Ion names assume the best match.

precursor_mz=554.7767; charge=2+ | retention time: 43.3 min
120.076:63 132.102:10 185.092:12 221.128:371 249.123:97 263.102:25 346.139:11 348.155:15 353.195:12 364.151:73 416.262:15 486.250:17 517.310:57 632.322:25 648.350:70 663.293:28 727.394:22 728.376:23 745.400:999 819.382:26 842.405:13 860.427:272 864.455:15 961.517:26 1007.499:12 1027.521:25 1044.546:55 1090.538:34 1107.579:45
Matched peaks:
* 132.102 = y1
* 221.128 = a2
* 249.123 = b2
* 263.102 = int FD
* 346.139 = b3-H2O
* 364.151 = b3
* 416.262 = y3
* 486.250 = int PMTR
* 517.310 = y4
* 648.350 = y5
* 727.394 = y6-H2O
* 728.376 = y6-NH3
* 745.400 = y6
* 860.427 = y7
* 1007.499 = y8
Best candidate: TFDPMTRQI
Probability: 0.99
Modified residues: none
Chemical formula: C48H77N13O15S
Intensity explained: 84%
Cleavages seen: 7 of 8
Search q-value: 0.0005
Source protein: Mediator of RNA polymerase II transcription subunit 26 (MED26, O95402)
Position in protein: 426-434
Organism: Homo sapiens
Measured neutral mass: 1107.539 Da

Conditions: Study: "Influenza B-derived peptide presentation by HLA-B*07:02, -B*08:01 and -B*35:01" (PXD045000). Source organism: Homo sapiens. Experimental condition: strain: C1R.B*07:02; material: B-lymphoblastoid cells; genotype: transfected with HLA-B*07:02; treatment: uninfected; extract: HLA class I peptides immunopurified with W6/32 antibody; fraction: pool 7. The analysis was done without digesting the sample with a protease. Mass spectrometer used: Q Exactive.